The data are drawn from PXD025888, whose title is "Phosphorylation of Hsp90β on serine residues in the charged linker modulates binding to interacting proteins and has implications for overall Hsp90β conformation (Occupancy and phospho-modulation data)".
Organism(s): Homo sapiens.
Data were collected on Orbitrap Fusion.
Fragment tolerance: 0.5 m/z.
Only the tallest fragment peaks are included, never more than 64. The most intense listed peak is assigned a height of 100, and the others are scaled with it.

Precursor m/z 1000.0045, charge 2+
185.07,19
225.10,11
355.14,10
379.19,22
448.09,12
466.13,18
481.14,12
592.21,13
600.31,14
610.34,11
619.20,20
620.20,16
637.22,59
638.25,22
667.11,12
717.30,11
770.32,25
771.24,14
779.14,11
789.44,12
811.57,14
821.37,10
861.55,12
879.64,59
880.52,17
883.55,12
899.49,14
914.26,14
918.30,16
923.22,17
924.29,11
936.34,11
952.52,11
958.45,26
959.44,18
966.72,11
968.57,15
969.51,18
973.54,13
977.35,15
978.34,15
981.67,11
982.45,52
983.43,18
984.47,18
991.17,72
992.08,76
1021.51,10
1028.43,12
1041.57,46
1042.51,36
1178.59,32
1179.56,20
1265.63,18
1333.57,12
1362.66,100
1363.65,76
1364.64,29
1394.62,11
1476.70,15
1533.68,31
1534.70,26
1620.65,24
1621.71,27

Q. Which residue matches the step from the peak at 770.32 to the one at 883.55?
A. Gap of 113.23 observed, consistent with residue mass 113.08 for leucine or isoleucine (L/I).

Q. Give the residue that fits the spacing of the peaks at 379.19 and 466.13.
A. The gap amounts to 86.94; the matching residue is serine (S) at residue mass 87.03.

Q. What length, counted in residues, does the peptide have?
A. Number of residues: 21.

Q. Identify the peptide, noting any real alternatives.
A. GPSHSGNPSHGTLGLSGTLGR(+10)
Conf.: 99%

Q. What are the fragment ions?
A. 185.07 is y1 | 355.14 is y3 | 600.31 is y6 | 770.32 is y8 | 883.55 is y9 | 984.47 is y10 | 1041.57 is y11 | 1178.59 is y12 | 1265.63 is y13 | 1362.66 is y14 | 1476.70 is y15 | 1533.68 is y16 | 1620.65 is y17 | 379.19 is b4 | 466.13 is b5 | 637.22 is b7 | 821.37 is b9 | 958.45 is b10 | 225.10 is y2-NH3 | 448.09 is b5-H2O | 619.20 is b7-H2O | 717.30 is b8-NH3 | 879.64 is y18++ or b19++ | 991.17 is parent-H2O++ | 638.25 is b7 13C | 771.24 is y8 13C | 959.44 is b10 13C | 1042.51 is y11 13C | 1179.56 is y12 13C | 1363.65 is y14 13C | 1534.70 is y16 13C | 1621.71 is y17 13C

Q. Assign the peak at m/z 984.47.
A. You are looking at y10 at m/z 984.47, which corresponds to the last 10 residues (TLGLSGTLGR), charge 1+.

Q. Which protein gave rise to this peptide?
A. Proline and serine-rich protein 1 (PROSER1, Q86XN7), residues 621 to 641.

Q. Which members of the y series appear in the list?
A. y1, y3, y6, y8, y9, y10, y11, y12, y13, y14, y15, y16 and y17.